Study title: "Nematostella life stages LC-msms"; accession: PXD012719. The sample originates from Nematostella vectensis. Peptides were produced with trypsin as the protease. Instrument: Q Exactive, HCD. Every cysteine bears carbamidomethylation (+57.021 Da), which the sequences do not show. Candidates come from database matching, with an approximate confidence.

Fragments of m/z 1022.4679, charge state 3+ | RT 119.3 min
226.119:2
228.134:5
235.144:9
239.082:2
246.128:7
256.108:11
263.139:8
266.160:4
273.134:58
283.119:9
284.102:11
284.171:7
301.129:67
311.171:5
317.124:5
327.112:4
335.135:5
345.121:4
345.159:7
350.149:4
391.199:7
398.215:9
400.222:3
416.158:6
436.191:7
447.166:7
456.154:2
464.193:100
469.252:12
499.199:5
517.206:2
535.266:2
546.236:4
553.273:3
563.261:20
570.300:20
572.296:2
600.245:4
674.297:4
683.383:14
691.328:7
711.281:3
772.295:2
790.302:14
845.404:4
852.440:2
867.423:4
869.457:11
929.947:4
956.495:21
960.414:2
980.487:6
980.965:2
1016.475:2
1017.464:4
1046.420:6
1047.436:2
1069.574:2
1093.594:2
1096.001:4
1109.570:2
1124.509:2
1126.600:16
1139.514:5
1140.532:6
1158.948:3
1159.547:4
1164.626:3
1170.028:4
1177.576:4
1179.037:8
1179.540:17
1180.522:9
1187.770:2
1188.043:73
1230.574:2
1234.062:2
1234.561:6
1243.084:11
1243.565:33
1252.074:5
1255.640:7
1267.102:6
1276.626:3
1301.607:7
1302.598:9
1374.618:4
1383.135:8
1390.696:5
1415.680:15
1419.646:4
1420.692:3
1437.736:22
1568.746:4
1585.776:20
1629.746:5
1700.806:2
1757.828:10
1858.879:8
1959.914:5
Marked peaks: 464.19 b3+; 1188.04 y22++; 301.13 b2+; 273.13 a2+; 1243.57 y23-NH3++; 956.50 y8+; 563.26 b4+; 570.30 y5+; 1585.78 y14+; 1179.54 y22-NH3++; 1126.60 y10+; 1415.68 y12+; 683.38 y6+; 469.25 y4+; 869.46 y7+; 284.10 b2-NH3+; 1757.83 y16+; 398.22 y3+; 283.12 b2-H2O+; 235.14 int(YV-CO); 1179.04 y22-H2O++; 1383.14 y25++; 263.14 int(YV); 1858.88 y17+; 284.17 y2+; 1301.61 y24++; 447.17 b3-NH3+; 391.20 int(YVQ); 1255.64 y11+; 691.33 b5+; 416.16 int(PSCA); 228.13 int(VQ); 1959.91 y18+; 1139.51 y21++; 1252.07 y23++; 327.11 int(PSC-H2O); 1096.00 y20++; 674.30 b5-NH3+; 350.15 int(WY); 345.12 int(PSC); 546.24 b4-NH3+; 1374.62 y25-NH3++; 1568.75 y14-NH3+; 929.95 y17++; 266.16 y2-H2O+; 553.27 y5-NH3+; 400.22 int(LTAN); 226.12 int(QP); 1109.57 y10-NH3+; 517.21 int(PSCAT); 1700.81 y15+; 535.27 a4+; 852.44 y7-NH3+; 1069.57 y9+
Proposed peptide: NWYVQPSCATTGDGLCEGLSWLTANHK [high]
Molecular formula: C133H197N37O43S2 | Error: +0.4 ppm | Bond coverage: 22 of 26 | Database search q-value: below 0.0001 | Protein's organism: Nematostella vectensis | Residues the ladder does not order: N1-W2, C8-A9, G14-L15, H26-K27